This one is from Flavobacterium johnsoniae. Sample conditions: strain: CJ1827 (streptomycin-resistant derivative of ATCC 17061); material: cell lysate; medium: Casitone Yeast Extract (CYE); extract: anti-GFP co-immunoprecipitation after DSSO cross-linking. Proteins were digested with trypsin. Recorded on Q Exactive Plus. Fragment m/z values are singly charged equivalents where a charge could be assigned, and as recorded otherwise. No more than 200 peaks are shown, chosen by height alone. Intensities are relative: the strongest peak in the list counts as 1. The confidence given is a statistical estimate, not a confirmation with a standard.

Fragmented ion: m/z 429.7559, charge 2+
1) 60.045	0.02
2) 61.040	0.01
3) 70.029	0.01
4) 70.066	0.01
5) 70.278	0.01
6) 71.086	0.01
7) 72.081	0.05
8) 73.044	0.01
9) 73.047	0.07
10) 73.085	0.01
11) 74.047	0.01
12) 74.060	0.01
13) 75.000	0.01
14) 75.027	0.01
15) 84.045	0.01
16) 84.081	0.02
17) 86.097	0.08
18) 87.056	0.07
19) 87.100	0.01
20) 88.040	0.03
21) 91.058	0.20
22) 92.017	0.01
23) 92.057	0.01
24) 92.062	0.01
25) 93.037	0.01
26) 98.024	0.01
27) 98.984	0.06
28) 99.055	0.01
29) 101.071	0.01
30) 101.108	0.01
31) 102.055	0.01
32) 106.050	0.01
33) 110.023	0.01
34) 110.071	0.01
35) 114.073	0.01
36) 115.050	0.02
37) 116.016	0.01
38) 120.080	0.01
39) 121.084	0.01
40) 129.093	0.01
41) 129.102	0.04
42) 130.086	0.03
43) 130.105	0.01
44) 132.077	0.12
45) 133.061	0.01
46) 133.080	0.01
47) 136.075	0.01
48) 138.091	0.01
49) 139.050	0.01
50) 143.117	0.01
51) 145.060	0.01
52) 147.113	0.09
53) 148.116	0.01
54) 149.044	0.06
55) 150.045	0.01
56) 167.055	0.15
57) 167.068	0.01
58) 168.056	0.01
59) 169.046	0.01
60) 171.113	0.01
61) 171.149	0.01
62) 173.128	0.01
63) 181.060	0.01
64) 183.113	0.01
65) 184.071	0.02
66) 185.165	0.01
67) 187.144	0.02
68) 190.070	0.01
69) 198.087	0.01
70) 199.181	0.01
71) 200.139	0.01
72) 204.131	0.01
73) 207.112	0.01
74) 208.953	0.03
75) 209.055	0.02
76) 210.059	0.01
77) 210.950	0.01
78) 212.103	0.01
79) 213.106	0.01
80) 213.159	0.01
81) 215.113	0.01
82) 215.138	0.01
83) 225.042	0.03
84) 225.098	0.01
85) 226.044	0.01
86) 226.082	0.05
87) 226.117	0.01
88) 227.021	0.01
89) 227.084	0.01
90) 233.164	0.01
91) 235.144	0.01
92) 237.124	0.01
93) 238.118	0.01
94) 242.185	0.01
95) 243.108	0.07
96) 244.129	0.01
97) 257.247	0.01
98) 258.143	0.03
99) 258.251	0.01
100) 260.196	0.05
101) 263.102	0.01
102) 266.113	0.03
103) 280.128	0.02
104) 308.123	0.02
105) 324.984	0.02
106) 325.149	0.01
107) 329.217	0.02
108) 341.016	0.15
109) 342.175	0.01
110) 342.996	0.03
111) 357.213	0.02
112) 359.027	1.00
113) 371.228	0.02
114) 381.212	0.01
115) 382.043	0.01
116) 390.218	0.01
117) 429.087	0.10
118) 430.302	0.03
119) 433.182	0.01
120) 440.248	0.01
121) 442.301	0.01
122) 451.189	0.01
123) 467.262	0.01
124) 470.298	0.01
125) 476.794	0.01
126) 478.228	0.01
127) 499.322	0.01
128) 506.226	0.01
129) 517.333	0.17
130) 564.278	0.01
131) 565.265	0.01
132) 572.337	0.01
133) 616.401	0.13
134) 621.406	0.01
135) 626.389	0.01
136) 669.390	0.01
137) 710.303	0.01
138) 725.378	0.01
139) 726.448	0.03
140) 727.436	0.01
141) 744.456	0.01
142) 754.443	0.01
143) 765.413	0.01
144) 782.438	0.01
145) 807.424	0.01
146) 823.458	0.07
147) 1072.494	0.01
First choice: NQVSGLIK (99%)
Mass error: +0.2 ppm
Share of listed intensity explained: 28%
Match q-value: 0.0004
Measured neutral mass: 857.497 Da
Residues whose order the peaks leave open: S4-L6
Fragment ions: 60.05 (imm. S), 72.08 (imm. V), 73.09 (imm. V isotope), 84.05 (imm. Q-NH3), 84.08 (imm. K-NH3), 86.10 (imm. L/I), 87.06 (a1), 87.10 (imm. L/I isotope), 101.07 (imm. Q), 101.11 (imm. K), 129.10 (y1-H2O), 130.09 (y1-NH3), 130.11 (y1-H2O isotope), 147.11 (y1), 148.12 (y1 isotope), 215.11 (a2), 225.10 (b2-H2O), 226.08 (b2-NH3), 226.12 (internal-VSG-H2O), 227.08 (b2-NH3 isotope), 242.19 (y2-H2O), 243.11 (b2), 244.13 (internal-VSG), 258.14 (internal-SGL), 260.20 (y2), 325.15 (b3-NH3), 342.18 (b3), 357.21 (internal-VSGL), 371.23 (internal-SGLI), 499.32 (y5-H2O), 517.33 (y5), 616.40 (y6), 726.45 (y7-H2O), 727.44 (y7-NH3), 744.46 (y7)